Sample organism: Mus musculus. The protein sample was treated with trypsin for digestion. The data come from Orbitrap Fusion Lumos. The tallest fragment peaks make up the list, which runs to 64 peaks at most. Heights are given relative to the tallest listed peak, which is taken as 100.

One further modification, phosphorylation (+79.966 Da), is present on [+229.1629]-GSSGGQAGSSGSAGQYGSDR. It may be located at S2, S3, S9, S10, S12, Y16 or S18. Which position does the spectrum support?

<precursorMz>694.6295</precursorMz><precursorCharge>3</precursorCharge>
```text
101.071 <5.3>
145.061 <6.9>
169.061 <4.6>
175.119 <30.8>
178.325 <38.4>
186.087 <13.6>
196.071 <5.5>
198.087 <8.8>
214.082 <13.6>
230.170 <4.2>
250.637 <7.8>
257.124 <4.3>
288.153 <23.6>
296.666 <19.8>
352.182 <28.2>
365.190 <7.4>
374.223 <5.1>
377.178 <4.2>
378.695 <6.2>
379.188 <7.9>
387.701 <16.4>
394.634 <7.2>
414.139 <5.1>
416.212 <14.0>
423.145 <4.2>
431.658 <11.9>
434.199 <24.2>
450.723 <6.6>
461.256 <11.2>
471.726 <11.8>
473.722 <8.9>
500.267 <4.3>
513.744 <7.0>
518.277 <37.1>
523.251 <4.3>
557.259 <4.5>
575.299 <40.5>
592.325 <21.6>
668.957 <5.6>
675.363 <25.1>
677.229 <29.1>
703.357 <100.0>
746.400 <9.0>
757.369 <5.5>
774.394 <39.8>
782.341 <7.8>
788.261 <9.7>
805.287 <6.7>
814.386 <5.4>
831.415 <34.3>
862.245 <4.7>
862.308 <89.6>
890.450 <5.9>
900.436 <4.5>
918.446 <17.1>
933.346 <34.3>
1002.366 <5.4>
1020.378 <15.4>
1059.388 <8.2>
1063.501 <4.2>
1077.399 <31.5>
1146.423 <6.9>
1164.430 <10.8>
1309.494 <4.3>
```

Ion(s) y3 at 377.178 and y4 at 434.199: match for Y16, no match for S18. Checked against y5 at 677.229, y7 at 862.308 and y8 at 933.346: Y16 fits, no fit for S12. The signal assigned to y7 at 862.308, y8 at 933.346 and y10 at 1077.399 is compatible with Y16 and not with S10. The site of modification is Y16; the peptide is [+229.1629]-GSSGGQAGSSGSAGQY[+79.9663]GSDR.

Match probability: 0.99
Labelled peaks: y1 (175.119) | y3 (377.178) | y4 (434.199) | y5 (677.229) | y6 (805.287) | y7 (862.308) | y7++ (431.658) | y8 (933.346) | y9 (1020.378) | y10 (1077.399) | y11 (1164.430) | b2 (374.223) | b3 (461.256) | b4 (518.277) | b5 (575.299) | b6 (703.357) | b7 (774.394) | b8 (831.415) | b9 (918.446) | y6-NH3 (788.261) | y6-NH3++ (394.634) | y7-NH3++ (423.145) | y9-H2O (1002.366) | y10-H2O (1059.388) | y11-H2O (1146.423) | b4-H2O (500.267) | b7-NH3 (757.369) | b8-NH3 (814.386) | b9-H2O (900.436) | a6 (675.363) | a7 (746.400) | a9 (890.450) | SG internal (145.061) | GQ internal (186.087) | GQA internal (257.124) | imm(Q) (101.071) | intact tag (230.170)